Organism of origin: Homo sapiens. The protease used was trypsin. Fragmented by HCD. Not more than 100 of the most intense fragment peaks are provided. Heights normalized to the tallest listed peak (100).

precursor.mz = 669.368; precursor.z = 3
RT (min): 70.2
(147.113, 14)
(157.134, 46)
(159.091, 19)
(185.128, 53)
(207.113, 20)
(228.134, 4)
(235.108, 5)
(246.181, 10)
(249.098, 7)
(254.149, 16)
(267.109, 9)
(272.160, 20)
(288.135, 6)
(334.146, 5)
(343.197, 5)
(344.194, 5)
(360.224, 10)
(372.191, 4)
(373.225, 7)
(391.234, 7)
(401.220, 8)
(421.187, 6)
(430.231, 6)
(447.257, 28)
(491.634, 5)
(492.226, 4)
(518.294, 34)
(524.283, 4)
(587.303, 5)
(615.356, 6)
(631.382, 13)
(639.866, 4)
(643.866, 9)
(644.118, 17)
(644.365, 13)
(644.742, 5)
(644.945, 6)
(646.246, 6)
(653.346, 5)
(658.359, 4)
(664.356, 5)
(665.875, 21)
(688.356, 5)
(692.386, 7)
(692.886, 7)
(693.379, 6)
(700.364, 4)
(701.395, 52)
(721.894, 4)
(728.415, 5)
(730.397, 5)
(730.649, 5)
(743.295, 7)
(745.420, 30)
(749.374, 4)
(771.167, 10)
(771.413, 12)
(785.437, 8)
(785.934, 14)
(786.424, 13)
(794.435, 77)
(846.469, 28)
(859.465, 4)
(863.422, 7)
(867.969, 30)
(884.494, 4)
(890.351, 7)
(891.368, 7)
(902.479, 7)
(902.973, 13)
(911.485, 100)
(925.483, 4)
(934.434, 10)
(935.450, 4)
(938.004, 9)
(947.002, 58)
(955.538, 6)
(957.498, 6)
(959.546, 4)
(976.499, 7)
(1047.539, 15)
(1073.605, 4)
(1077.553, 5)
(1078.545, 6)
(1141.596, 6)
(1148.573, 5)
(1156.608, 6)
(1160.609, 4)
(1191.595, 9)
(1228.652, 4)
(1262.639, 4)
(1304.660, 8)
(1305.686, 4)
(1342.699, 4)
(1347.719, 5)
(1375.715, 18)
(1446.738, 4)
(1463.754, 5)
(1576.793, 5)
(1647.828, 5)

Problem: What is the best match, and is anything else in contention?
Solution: IASFWATRNLTNLASNVK (0.99)

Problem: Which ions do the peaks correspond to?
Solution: y1 at 147.113 | a2 at 157.134 | immonium W at 159.091 | b2 at 185.128 | internal-SF-CO at 207.113 | internal-NL at 228.134 | internal-SF at 235.108 | y2 at 246.181 | b3-H2O at 254.149 | b3 at 272.160 | y3-NH3 at 343.197 | y3 at 360.224 | internal-ASNV at 372.191 | b4-H2O at 401.220 | internal-SFW at 421.187 | y4-NH3 at 430.231 | y4 at 447.257 | internal-ASFW at 492.226 | y5 at 518.294 | b5-H2O at 587.303 | y11(2+) at 615.356 | y6 at 631.382 | y12(2+) at 665.875 | b12(2+) at 688.356 | y13-H2O(2+) at 692.386 | y13-NH3(2+) at 692.886 | y13(2+) at 701.395 | y7 at 745.420 | b14-H2O(2+) at 771.413 | y14(2+) at 794.435 | y8 at 846.469 | y15(2+) at 867.969 | y16-H2O(2+) at 902.479 | y16-NH3(2+) at 902.973 | y16(2+) at 911.485 | y17-H2O(2+) at 938.004 | y17(2+) at 947.002 | y9 at 959.546 | b9 at 1047.539 | y10 at 1073.605 | a12 at 1347.719 | b12 at 1375.715